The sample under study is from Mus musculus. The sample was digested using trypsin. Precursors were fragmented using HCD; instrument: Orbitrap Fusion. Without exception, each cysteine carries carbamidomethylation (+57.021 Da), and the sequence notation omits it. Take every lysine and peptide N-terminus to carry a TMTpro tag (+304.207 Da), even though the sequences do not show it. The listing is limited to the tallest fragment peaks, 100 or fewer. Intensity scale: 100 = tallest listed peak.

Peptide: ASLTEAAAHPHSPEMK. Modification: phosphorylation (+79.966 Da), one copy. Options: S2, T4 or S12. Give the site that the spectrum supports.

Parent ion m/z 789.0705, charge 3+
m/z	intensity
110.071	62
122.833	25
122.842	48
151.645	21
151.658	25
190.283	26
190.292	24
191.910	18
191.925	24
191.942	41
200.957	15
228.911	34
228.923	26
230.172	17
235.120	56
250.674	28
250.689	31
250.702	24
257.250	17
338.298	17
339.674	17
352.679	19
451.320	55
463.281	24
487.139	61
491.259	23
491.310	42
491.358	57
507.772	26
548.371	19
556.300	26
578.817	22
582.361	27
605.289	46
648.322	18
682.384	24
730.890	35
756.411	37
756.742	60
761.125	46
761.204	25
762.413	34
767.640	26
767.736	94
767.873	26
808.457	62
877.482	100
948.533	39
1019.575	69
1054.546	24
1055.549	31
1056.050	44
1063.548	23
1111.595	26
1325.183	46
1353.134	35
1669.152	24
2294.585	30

The residue carrying it is S12: ASLTEAAAHPHS[+79.9663]PEMK. Putting the modification on S12 matches y7(2+) at 605.289, b7 at 948.533 and b8 at 1019.575; putting it on T4 does not. ion(s): y7(2+) at 605.289, b7 at 948.533 and b8 at 1019.575 | fits: S12 | does not fit: S2.

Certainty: 99%
Interpreted peaks:
1019.575	b8
808.457	y4
110.071	H immonium
756.742	precursor-H3PO4(3+)+i
451.320	y1
605.289	y7(2+)
948.533	b7
756.411	precursor-H3PO4(3+)
582.361	y2
507.772	y6-H3PO4(2+)
556.300	y7-H3PO4(2+)
1111.595	y7-H3PO4
463.281	b2
578.817	b9(2+)
548.371	a3